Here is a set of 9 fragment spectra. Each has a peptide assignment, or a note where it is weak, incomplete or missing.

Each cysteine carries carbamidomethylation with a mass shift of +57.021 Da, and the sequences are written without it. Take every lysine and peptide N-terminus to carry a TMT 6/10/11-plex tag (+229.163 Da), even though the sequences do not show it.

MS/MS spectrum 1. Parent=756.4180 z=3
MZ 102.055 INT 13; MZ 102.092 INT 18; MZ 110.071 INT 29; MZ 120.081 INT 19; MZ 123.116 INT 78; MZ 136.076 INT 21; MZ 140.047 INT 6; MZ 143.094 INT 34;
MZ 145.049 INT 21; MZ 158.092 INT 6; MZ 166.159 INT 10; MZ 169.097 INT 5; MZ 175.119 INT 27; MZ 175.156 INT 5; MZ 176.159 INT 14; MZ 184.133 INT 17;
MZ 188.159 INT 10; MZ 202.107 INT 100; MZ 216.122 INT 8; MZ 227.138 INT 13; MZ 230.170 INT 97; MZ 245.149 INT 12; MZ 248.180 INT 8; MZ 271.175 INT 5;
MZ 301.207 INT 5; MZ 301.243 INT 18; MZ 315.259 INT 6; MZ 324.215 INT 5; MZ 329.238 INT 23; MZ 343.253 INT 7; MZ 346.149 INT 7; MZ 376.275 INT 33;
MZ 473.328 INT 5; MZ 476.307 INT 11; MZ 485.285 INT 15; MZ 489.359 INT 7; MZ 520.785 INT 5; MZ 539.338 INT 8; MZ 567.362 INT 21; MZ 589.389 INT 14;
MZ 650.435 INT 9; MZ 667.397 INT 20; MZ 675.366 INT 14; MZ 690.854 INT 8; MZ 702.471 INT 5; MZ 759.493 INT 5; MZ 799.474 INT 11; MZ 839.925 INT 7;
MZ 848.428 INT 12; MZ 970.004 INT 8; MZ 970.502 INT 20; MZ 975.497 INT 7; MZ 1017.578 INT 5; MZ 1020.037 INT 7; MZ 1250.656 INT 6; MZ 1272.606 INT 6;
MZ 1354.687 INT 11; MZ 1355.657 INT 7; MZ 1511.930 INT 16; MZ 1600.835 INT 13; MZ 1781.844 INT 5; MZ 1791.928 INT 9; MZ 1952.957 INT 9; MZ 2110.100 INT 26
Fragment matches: no ion series assigned
Assignment: no peptide assigned

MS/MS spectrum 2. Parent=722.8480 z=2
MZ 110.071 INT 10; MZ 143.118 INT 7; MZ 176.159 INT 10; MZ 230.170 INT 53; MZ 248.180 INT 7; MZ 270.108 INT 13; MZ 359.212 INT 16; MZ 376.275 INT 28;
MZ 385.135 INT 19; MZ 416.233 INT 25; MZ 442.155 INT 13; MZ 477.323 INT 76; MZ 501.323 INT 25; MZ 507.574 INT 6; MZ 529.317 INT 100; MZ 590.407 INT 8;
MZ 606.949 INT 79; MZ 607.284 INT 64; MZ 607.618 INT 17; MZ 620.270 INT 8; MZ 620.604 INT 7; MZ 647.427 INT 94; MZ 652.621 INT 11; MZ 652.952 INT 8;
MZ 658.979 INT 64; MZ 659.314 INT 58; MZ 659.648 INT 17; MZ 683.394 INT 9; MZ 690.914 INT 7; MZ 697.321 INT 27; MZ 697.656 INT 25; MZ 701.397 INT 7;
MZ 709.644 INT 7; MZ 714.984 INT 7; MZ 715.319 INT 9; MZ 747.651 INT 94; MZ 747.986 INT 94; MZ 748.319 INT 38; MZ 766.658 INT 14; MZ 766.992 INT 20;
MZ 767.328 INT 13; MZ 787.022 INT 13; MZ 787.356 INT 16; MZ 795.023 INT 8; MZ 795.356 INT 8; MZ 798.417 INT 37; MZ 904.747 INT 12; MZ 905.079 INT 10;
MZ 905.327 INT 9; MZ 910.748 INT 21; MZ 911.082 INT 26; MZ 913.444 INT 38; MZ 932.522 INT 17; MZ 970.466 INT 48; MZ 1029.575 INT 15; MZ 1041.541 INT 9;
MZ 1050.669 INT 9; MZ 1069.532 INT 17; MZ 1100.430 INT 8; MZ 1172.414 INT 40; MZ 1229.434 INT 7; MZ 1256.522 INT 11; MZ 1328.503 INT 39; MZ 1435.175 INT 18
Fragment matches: no ion series assigned
Assignment: unknown

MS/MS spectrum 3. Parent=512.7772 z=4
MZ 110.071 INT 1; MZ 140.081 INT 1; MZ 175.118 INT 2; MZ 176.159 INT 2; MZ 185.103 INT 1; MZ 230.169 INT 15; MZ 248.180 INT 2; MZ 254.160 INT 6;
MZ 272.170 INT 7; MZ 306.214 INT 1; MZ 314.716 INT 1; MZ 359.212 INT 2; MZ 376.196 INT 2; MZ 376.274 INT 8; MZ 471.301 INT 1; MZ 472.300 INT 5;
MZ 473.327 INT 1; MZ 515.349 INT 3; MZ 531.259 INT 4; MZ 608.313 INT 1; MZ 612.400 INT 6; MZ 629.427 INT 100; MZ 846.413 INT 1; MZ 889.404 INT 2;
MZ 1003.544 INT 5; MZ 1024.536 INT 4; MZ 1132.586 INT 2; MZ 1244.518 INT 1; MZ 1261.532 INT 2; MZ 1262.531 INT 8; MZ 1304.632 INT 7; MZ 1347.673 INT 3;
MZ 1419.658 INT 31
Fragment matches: 230.169: cleaved tag, 254.160: int(PR), 359.212: b1, 376.274: y1, 515.349: y2-NH3, 531.259: b3, 612.400: y3-NH3, 629.427: y3, 1003.544: b5, 1132.586: b6, 1304.632: b8, 1419.658: b9
Assignment: EGDKDEGDDPRK
Posterior probability: 0.95
PTMs: only the fixed ones | Chemical formula: C77[13C]12H145N20[15N]3O31

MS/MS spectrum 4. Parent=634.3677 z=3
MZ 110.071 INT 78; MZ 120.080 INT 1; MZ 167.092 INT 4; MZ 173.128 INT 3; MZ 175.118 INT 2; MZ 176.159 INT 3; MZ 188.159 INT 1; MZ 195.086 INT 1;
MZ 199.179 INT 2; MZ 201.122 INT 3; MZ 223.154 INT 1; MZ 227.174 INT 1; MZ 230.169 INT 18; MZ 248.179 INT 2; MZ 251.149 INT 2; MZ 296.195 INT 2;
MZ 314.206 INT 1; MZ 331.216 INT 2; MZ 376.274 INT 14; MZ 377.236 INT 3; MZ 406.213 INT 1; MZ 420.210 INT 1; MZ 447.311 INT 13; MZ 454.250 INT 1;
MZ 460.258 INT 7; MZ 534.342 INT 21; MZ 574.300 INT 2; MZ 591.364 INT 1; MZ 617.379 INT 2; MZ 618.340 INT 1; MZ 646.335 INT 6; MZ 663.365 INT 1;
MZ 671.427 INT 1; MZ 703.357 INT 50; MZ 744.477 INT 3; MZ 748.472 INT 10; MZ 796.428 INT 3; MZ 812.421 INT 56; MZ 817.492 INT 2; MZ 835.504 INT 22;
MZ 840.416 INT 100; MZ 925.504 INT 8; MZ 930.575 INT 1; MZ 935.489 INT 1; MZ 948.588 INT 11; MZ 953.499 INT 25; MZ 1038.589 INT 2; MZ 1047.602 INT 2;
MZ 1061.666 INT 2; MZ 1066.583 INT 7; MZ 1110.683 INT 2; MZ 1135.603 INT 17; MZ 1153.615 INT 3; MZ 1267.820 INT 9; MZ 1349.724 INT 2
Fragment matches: 110.071: imm. H, 167.092: int(GH-CO), 173.128: int(LS-CO), 195.086: int(GH), 199.179: int(LL-CO), 201.122: int(LS), 223.154: int(HL-CO), 227.174: int(LL), 230.169: cleaved tag, 251.149: int(HL), 296.195: int(LLS-H2O), 314.206: int(LLS), 331.216: b1, 376.274: y1, 447.311: y2, 460.258: b2, 534.342: y3, 617.379: y4-H2O, 618.340: a3, 646.335: b3, 703.357: b4, 748.472: y5, 812.421: a5, 817.492: y6-H2O, 835.504: y6, 840.416: b5, 925.504: a6, 930.575: y7-H2O, 935.489: b6-H2O, 948.588: y7, 953.499: b6, 1038.589: a7, 1061.666: y8, 1066.583: b7, 1135.603: b8-H2O, 1153.615: b8, 1349.724: b10-H2O
Assignment: TEWGHLLSITSAK
Posterior probability: 0.99
PTMs: only the fixed ones | Chemical formula: C81[13C]8H143N19[15N]2O24

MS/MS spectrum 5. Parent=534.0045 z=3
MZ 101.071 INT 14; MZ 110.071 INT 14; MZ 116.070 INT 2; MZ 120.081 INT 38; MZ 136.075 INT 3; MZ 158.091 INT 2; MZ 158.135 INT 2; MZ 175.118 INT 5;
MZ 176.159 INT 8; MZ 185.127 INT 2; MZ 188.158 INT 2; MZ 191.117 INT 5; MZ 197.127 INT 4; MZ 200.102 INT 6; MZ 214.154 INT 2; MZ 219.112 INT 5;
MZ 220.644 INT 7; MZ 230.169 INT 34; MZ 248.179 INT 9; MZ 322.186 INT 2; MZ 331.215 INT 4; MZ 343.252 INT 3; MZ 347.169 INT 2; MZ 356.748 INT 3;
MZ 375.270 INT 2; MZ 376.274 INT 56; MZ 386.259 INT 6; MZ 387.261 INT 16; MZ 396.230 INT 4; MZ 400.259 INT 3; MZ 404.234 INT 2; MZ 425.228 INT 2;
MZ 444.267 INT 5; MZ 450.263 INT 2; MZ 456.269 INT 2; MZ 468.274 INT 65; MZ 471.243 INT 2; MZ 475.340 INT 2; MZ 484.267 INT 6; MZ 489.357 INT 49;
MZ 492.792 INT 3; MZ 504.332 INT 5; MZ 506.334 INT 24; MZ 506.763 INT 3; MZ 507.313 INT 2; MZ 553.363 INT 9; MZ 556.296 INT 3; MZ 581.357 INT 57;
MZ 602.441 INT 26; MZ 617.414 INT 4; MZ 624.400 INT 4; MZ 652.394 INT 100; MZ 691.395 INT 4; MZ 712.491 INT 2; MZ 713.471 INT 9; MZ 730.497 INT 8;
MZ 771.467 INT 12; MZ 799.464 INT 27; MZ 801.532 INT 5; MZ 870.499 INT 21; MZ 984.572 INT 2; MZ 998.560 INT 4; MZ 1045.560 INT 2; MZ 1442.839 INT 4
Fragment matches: 101.071: imm. Q, 110.071: imm. H, 120.081: imm. F, 185.127: int(LA), 191.117: int(AF-CO), 200.102: int(AQ), 219.112: int(AF), 230.169: cleaved tag, 322.186: int(HLA), 331.215: b1, 347.169: int(FAQ), 376.274: y1, 450.263: b2-H2O, 468.274: b2, 489.357: y2, 553.363: a3, 581.357: b3, 602.441: y3, 624.400: a4, 652.394: b4, 712.491: y4-H2O, 713.471: y4-NH3, 730.497: y4, 771.467: a5, 799.464: b5, 801.532: y5, 870.499: b6, 998.560: b7
Assignment: THLAFAQLLK
Posterior probability: 0.99
PTMs: only the fixed ones | Chemical formula: C70[13C]8H128N16[15N]2O17

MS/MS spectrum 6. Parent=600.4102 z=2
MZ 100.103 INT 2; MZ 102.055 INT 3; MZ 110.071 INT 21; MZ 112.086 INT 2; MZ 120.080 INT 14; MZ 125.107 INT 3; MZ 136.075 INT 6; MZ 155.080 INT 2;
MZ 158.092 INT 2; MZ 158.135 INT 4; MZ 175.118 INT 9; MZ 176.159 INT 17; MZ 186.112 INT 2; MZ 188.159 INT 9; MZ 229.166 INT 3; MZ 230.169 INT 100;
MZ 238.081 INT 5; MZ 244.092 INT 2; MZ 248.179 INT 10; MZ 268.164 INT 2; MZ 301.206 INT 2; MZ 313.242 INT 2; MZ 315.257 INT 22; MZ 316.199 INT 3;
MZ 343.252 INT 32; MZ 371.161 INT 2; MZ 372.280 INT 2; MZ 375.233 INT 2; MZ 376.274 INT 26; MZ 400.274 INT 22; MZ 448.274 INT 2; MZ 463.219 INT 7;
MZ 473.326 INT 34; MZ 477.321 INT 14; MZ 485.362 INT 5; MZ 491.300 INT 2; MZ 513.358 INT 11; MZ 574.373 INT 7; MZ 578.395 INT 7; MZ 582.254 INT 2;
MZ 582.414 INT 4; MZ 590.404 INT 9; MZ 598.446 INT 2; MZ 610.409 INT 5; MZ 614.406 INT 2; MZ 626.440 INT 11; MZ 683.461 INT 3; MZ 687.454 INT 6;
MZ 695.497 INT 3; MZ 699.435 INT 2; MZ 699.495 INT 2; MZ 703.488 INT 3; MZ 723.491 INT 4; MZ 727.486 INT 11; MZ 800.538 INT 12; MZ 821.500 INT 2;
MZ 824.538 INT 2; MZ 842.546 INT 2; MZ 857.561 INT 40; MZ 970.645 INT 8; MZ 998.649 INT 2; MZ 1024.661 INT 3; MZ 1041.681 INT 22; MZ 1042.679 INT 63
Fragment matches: 230.169: cleaved tag, 268.164: int(GPL), 315.257: a1, 343.252: b1, 372.280: a2, 376.274: y1, 400.274: b2, 477.321: y2, 582.414: a4, 590.404: y3, 610.409: b4, 695.497: a5, 703.488: y4, 723.491: b5, 800.538: y5, 824.538: b6, 857.561: y6
Assignment: LGPLLTK
Posterior probability: 0.50
Other contenders: LGLLTPK [0.40]
More than one peptide fits the precursor and some of the fragments.

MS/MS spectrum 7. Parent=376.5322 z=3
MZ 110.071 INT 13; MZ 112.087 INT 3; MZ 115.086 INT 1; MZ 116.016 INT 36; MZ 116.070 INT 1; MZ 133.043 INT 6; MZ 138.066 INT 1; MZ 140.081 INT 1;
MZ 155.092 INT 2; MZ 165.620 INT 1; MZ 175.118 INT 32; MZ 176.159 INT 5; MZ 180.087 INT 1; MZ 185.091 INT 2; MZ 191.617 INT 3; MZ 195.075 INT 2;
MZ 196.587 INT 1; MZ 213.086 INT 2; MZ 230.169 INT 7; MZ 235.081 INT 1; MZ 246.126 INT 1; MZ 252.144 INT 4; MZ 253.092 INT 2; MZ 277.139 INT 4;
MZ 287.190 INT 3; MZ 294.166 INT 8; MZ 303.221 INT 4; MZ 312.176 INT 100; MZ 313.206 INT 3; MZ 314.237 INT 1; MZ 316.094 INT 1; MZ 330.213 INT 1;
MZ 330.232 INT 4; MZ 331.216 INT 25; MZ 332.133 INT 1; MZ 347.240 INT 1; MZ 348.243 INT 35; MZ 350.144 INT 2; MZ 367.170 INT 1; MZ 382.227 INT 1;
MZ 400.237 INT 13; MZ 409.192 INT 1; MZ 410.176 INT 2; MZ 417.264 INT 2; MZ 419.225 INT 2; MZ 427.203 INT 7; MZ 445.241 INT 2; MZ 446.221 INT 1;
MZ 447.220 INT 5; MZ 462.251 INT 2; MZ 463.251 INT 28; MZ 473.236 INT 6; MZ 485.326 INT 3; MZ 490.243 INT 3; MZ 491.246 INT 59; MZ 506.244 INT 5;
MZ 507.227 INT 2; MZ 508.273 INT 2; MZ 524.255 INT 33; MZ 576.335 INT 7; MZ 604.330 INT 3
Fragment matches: no ion series assigned
Assignment: no reliable match

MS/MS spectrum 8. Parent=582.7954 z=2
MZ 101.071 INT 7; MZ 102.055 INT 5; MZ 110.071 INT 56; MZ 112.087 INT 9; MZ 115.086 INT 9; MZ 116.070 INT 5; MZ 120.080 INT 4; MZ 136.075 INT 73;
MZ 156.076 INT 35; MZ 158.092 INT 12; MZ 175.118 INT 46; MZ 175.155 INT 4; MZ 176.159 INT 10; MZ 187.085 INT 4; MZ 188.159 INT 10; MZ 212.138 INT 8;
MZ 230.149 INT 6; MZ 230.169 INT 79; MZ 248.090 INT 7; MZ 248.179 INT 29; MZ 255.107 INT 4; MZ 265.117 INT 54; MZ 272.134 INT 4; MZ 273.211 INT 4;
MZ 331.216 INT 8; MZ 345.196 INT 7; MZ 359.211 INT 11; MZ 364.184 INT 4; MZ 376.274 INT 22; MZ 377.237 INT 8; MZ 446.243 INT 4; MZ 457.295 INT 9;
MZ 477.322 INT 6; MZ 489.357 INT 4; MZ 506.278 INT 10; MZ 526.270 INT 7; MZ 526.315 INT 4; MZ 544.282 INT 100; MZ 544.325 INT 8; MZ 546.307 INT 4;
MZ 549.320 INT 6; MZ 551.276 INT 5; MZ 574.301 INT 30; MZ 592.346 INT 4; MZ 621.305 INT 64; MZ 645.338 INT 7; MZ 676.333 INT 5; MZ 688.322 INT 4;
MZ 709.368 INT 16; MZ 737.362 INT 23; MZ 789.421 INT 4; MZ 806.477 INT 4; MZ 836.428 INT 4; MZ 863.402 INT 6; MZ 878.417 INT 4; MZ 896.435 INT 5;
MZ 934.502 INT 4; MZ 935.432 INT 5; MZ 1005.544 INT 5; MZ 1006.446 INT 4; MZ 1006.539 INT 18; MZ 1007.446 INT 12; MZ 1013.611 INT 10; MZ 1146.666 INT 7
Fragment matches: no ion series assigned
Assignment: no peptide assigned

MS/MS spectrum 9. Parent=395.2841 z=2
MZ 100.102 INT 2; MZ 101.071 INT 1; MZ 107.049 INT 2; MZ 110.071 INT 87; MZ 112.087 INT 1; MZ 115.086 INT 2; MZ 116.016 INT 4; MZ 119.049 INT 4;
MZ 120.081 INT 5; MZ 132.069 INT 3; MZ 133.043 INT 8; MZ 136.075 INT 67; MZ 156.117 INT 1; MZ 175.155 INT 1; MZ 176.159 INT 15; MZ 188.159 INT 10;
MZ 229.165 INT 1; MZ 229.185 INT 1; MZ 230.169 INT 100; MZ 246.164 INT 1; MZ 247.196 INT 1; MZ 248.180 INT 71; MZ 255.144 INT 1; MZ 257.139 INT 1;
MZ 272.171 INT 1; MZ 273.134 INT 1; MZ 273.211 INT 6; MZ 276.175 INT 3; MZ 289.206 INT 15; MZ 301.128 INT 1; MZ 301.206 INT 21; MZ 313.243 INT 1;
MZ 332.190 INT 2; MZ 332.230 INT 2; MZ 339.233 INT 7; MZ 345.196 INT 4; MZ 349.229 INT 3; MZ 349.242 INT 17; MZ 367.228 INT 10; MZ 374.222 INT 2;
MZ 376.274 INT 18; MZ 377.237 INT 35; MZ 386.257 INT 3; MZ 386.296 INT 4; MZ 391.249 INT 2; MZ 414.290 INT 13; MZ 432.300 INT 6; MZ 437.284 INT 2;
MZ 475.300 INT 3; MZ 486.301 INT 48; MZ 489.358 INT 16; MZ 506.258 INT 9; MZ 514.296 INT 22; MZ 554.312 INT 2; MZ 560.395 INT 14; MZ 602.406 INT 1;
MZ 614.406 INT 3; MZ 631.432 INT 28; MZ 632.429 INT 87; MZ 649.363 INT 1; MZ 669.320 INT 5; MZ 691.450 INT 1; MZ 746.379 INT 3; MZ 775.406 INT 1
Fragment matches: no ion series assigned
Assignment: unknown

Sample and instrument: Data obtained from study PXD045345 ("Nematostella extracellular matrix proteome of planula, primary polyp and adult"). The biological source of the sample is Nematostella vectensis. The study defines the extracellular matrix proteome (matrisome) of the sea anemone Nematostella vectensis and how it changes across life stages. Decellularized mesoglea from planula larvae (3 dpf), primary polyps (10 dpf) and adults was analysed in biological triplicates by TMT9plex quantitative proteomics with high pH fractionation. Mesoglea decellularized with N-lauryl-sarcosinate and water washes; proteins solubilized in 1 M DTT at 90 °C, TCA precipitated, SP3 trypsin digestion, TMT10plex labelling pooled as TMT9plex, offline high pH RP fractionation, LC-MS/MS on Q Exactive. Proteolysis was carried out with trypsin. Mass spectrometer used: Q Exactive.